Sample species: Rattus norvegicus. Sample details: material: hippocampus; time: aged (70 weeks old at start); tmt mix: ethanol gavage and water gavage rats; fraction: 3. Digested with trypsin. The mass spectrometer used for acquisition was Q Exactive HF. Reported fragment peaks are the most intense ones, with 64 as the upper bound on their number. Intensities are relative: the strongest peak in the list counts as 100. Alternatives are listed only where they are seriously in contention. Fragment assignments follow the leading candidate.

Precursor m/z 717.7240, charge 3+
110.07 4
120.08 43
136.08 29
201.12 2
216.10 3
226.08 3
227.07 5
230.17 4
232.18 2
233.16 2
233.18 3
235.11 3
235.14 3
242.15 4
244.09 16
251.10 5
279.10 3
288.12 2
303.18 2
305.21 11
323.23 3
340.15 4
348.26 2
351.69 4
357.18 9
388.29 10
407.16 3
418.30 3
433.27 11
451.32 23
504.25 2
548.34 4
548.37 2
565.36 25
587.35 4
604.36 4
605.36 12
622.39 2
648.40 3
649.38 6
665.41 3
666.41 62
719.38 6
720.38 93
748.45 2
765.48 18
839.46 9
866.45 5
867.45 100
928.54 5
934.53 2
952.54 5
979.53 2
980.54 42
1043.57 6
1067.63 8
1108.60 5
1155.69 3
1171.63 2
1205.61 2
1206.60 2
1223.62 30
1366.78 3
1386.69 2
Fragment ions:
F immonium: 120.08
Y immonium: 136.08
int(VT): 201.12
int(TN): 216.10
int(LQ): 242.15
int(QD): 244.09
int(DY-CO): 251.10
int(DY): 279.10
int(TAD): 288.12
intact tag: 305.21
int(LQD): 357.18
int(QDY): 407.16
b1: 433.27
y1: 451.32
int(DFLQ): 504.25
y2-NH3: 548.34
y2: 565.36
b3-H2O: 587.35
b3: 605.36
y3-H2O: 648.40
y3-NH3: 649.38
y3: 666.41
b4: 720.38
y4-NH3: 748.45
y4: 765.48
a5: 839.46
b5: 867.45
y5: 928.54
a6: 952.54
b6: 980.54
y6: 1043.57
b7: 1108.60
y7: 1171.63
b8-H2O: 1205.61
b8-NH3: 1206.60
b8: 1223.62
b9: 1386.69
Rank 1: (+304.21)-QTADFLQDYVTNK(+304.21)
Estimated probability: 99%
Modified residues: a TMTpro tag on the N-terminus and a TMTpro tag on K13
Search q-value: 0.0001
From protein: A kinase (PRKA) anchor protein 8-like (Akap8l, A0A9K3Y6N0)
Taxon: Rattus norvegicus